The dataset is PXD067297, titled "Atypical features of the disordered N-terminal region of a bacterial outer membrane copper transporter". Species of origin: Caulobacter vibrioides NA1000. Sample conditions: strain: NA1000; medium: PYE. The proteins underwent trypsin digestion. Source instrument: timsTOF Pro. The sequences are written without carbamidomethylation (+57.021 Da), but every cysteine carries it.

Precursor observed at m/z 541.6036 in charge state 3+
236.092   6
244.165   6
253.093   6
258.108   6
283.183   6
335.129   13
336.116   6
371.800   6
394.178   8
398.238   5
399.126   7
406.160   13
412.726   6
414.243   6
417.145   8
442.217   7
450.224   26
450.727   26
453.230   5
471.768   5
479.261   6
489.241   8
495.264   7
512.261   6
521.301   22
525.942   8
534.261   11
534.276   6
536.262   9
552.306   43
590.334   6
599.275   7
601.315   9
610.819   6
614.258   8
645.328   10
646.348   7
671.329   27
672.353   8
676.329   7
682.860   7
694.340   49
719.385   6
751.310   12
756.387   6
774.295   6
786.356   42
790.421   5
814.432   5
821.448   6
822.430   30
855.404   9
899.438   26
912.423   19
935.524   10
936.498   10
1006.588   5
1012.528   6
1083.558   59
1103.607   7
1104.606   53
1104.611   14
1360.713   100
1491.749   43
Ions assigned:
y6: 694.340
y7: 822.430
y8: 935.524
y10: 1103.607
y10^2: 552.306
y12^2: 645.328
y13: 1360.713
y14: 1491.749
y6-H2O: 676.329
y9-NH3^2: 495.264
y11-NH3^2: 601.315
y13-NH3^2: 672.353
b9-NH3: 912.423
int AAD: 258.108
int EFE: 406.160
Possible identities: {"MMAADPALKAEFEAK": 0.99}
Mods: none; Molecular formula: C71H115N17O22S2; Precursor error: +2.8 ppm; Cleavages seen: 7 of 14; Protein: Peptidase, M14 family (CCNA_00313, A0A0H3C5L8); Observed mass: 1621.789 Da; Order taken from the database: A4-D5, P6-A7, A10-K15
Further peaks fit a co-eluting peptide: ALIDHMLDR/2 at m/z 542.28, with y5 671.329, y6 786.356, y7 899.438, y8 1012.528